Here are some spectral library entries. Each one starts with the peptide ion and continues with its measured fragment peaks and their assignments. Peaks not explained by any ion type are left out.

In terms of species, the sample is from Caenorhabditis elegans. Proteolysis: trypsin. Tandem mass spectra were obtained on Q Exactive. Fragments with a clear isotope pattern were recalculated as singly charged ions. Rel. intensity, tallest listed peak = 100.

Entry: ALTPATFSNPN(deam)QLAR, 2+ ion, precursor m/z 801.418
141.10|6 [internal PA-CO]
157.13|14 [a2]
169.10|19 [internal PA]
175.12|2 [y1]
185.13|36 [b2]
215.14|3 [internal LT]
246.15|4 [y2]
252.13|13 [internal TPA-H2O]
270.14|23 [internal TPA]
286.18|6 [b3]
359.24|3 [y3]
442.22|3 [y8-NH3++]
487.30|48 [y4]
602.33|8 [y5]
699.38|70 [y6]
813.42|10 [y7]
900.45|42 [y8]
1047.51|24 [y9]
1148.57|32 [y10]
1219.61|12 [y11]
1298.64|21 [y12-H2O]
1316.66|100 [y12]
Estimated confidence: 90%
Lower-ranked matches: ALTPATFSNPNQ(deam)LAR 5%